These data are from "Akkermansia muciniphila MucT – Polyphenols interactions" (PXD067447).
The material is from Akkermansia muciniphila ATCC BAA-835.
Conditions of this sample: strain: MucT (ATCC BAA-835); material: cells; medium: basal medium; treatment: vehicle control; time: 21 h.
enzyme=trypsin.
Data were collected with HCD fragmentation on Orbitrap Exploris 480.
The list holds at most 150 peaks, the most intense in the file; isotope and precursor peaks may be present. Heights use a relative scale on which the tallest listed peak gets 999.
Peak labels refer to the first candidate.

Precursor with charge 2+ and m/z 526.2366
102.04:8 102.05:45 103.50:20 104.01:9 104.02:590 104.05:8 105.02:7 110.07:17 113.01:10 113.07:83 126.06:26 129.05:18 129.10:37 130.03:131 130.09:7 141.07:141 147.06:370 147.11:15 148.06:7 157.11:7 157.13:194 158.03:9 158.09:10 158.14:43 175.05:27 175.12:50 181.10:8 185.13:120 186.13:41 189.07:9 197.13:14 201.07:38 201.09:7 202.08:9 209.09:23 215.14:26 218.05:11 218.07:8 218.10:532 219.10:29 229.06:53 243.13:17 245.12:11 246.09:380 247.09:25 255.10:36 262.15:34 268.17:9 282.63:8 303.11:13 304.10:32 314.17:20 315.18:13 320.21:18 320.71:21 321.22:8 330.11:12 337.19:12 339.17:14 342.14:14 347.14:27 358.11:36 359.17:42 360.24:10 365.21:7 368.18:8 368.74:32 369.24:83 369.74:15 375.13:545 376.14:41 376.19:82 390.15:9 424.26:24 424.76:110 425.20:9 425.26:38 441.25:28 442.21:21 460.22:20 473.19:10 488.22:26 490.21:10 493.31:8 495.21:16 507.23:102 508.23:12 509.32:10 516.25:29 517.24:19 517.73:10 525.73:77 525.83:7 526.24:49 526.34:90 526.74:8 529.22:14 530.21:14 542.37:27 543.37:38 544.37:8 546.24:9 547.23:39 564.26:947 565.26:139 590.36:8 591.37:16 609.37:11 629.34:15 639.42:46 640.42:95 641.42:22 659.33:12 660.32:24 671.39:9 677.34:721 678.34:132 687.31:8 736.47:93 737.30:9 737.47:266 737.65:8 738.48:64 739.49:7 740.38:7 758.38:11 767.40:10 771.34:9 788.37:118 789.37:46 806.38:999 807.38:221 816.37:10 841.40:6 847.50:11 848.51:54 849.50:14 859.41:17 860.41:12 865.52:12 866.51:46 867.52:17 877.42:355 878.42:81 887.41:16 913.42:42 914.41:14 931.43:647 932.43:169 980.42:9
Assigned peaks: 175.12 [y1]; 262.15 [y2]; 376.19 [y3]; 507.23 [y4]; 564.26 [y5]; 282.63 [y5++]; 677.34 [y6]; 339.17 [y6++]; 806.38 [y7]; 877.42 [y8]; 246.09 [b2]; 375.13 [b3]; 488.22 [b4]; 157.11 [y1-H2O]; 158.09 [y1-NH3]; 245.12 [y2-NH3]; 359.17 [y3-NH3]; 490.21 [y4-NH3]; 547.23 [y5-NH3]; 659.33 [y6-H2O]; 660.32 [y6-NH3]; 788.37 [y7-H2O]; 859.41 [y8-H2O]; 147.06 [a1]; 218.10 [a2]; 347.14 [a3]; 460.22 [a4]; 189.07 [int GM]; 201.09 [int AE]; 202.08 [int NS]; 215.14 [int EL-CO]; 243.13 [int EL]; 303.11 [int GMN]; 314.17 [int AEL]; 390.15 [int GMNS]; 102.05 [imm(E)]; 104.05 [imm(M)]; 148.06 [a1 isotope]; 219.10 [a2 isotope]; 247.09 [b2 isotope]; 376.14 [b3 isotope]; 565.26 [y5 isotope]; 678.34 [y6 isotope]; 807.38 [y7 isotope]; 878.42 [y8 isotope]
Shortlist:
1. C(+71.04)AELGMNSR 0.90
PTMs: propionamide on C1
Monoisotopic mass: 1050.4586 Da
Share of listed intensity explained: 58%
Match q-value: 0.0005